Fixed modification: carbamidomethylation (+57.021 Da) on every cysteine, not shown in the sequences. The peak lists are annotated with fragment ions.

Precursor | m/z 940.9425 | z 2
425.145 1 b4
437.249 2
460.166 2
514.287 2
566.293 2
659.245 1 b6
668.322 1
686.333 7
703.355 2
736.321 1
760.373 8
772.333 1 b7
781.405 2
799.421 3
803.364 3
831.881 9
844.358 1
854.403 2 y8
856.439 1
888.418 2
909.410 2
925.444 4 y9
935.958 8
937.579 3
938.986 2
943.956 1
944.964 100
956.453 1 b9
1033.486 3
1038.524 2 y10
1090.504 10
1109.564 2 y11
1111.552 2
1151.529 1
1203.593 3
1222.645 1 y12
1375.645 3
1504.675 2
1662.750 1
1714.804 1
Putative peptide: YGGM(+15.99)YALALAYSGTANNK
Certainty: 90%
Close rivals: none found
Modified residues: oxidation on M4
Chemical formula: C83H125N21O27S
Precursor mass error: -3.7 ppm
Backbone bonds with an ion: 6 of 17
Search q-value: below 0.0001
Precursor neutral mass: 1879.870 Da
Stretches of unproven order: Y1-M4, Y5-A6, Y11-K18

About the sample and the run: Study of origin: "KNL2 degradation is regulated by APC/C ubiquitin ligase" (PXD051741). Source organism: Arabidopsis thaliana. Experimental condition: extract: IgG bead affinity purification, in-gel tryptic digest. Cleaved with trypsin. Source instrument: maXis.